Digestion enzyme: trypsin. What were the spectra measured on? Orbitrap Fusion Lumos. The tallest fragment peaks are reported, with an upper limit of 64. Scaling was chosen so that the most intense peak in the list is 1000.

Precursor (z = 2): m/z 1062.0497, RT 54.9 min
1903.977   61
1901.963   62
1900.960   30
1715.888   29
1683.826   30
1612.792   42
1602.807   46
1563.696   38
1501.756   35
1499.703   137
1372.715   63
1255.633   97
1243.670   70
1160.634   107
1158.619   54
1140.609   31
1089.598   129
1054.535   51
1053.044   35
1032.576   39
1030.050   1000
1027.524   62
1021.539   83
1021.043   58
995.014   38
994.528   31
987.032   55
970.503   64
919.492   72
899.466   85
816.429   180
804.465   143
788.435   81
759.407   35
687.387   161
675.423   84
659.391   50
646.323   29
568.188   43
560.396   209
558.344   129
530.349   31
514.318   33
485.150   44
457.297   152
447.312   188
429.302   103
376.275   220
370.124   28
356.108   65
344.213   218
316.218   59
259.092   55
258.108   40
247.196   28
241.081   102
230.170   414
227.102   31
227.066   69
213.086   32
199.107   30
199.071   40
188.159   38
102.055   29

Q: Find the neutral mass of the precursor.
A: 2122.085 Da, the result of (m/z minus 1.00728) times 2.

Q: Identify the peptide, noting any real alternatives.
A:
#1 (tmt)-NLTEEM(ox)AGLDEN(deam)IAK(tmt)	99%

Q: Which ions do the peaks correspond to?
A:
* 102.055 = Imm-E
* 230.170 = whole tag
* 316.218 = a1
* 344.213 = b1
* 376.275 = y1
* 429.302 = a2
* 447.312 = y2
* 457.297 = b2
* 530.349 = a3
* 558.344 = b3
* 560.396 = y3
* 659.391 = a4
* 675.423 = y4
* 687.387 = b4
* 788.435 = a5
* 804.465 = y5
* 816.429 = b5
* 899.466 = b6-CH4SO
* 919.492 = y6
* 970.503 = b7-CH4SO
* 1027.524 = b8-CH4SO
* 1030.050 = p-CH4SO++
* 1032.576 = y7
* 1053.044 = p-H2O++
* 1089.598 = y8
* 1140.609 = b9-CH4SO
* 1160.634 = y9
* 1243.670 = y10-CH4SO
* 1255.633 = b10-CH4SO
* 1372.715 = y11-CH4SO
* 1499.703 = b12-CH4SO
* 1501.756 = y12-CH4SO
* 1563.696 = b12
* 1602.807 = y13-CH4SO
* 1612.792 = b13-CH4SO
* 1683.826 = b14-CH4SO
* 1715.888 = y14-CH4SO

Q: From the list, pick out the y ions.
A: y1, y2, y3, y4, y5, y6, y7, y8 and y9.